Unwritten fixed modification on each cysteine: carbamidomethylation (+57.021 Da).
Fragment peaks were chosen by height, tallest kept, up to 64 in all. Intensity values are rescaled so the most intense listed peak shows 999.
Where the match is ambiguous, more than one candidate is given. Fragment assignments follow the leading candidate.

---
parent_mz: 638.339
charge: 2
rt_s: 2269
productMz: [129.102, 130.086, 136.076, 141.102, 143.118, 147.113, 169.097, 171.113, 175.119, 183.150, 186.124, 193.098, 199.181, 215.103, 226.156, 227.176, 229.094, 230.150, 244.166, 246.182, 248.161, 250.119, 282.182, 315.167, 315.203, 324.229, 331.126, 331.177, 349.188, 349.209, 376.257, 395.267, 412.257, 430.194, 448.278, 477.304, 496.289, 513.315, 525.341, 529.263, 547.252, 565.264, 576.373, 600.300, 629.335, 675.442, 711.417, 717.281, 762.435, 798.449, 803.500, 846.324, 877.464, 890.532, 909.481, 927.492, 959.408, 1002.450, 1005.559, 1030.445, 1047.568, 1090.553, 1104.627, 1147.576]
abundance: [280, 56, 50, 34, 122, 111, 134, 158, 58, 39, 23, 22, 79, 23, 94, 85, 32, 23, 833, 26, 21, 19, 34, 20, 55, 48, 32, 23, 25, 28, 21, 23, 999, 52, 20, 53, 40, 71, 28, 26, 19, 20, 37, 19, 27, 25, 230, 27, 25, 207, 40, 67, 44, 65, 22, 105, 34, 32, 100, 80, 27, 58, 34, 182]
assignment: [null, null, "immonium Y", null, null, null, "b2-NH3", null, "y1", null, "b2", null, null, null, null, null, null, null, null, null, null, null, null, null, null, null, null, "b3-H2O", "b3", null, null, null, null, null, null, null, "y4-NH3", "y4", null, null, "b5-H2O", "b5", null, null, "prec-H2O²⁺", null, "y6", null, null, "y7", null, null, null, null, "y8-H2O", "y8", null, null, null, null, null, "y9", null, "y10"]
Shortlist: {"KGYESPTPIQR": "99%"}
PTMs: none
Molecular formula: C56H90N16O18
Calculated mass: 1274.6619 Da
Share of listed intensity explained: 24%
Cleavages seen: 7 of 10
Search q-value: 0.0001
Stretches of unproven order: P6-T7, P8-Q10
Likely interfering peptide: KVAVDSGAVVTTK (2+, m/z 637.87): y1 147.113, y2 248.161, y3 349.209, y4 448.278, y8 762.435, y9 877.464, y11 1047.568

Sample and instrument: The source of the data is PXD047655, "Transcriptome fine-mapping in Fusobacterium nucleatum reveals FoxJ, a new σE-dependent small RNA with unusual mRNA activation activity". Species of origin: Fusobacterium nucleatum subsp. nucleatum ATCC 23726. Recorded for this sample: strain: ATCC 23726; material: cells; genome: NZ_CP028109.1. Proteolysis: trypsin. Acquisition: HCD on Orbitrap Fusion.